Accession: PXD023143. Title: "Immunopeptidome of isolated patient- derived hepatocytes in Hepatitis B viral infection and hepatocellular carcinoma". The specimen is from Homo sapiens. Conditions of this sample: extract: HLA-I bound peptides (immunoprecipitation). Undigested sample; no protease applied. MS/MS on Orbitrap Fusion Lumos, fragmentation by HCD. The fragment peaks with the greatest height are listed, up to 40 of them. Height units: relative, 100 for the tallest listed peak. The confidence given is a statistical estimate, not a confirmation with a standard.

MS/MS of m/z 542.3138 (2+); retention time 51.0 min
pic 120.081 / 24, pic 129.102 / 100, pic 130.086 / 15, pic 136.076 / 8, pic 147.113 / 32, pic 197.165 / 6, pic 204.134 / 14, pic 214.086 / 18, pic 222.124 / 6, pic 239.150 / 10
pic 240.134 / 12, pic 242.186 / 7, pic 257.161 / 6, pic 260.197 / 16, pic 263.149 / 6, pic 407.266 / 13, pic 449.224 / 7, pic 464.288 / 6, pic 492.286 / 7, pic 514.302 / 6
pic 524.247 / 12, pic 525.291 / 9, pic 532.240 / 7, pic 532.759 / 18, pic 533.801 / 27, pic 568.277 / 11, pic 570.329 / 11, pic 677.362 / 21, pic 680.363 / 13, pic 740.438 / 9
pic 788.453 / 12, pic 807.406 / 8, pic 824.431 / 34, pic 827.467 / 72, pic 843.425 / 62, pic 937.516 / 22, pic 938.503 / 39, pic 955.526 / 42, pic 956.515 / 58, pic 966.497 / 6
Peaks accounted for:
147.113 → y1 +K
260.197 → y2 +I
407.266 → y3 +F
570.329 → y4 +Y
740.438 → y6 +GL
827.467 → y7 +S
955.526 → y8 +Q
257.161 → b2 +KQ
514.302 → b5 +SGL
677.362 → b6 +Y
824.431 → b7 +F
937.516 → b8 +I
129.102 → y1-H2O
130.086 → y1-NH3
938.503 → y8-NH3
239.150 → b2-H2O
240.134 → b2-NH3
807.406 → b7-NH3
533.801 → precursor-NH3²⁺
120.081 → imm. F
136.076 → imm. Y
Putative IDs: {"KQSGLYFIK": "99%"}
Formula: C52H82N12O13 | Share of listed intensity explained: 65% | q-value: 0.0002 | Protein: Fibrinogen gamma chain (FGG, P02679) | Location: 188-196 | Taxon: Homo sapiens | Precursor neutral mass: 1082.613 Da
Probable second peptide in the scan: KLYSEFLGK/2 at m/z 542.81, with y2 204.134, b2 242.186, y4 464.288, b4 492.286, y6 680.363, y7 843.425, y8 956.515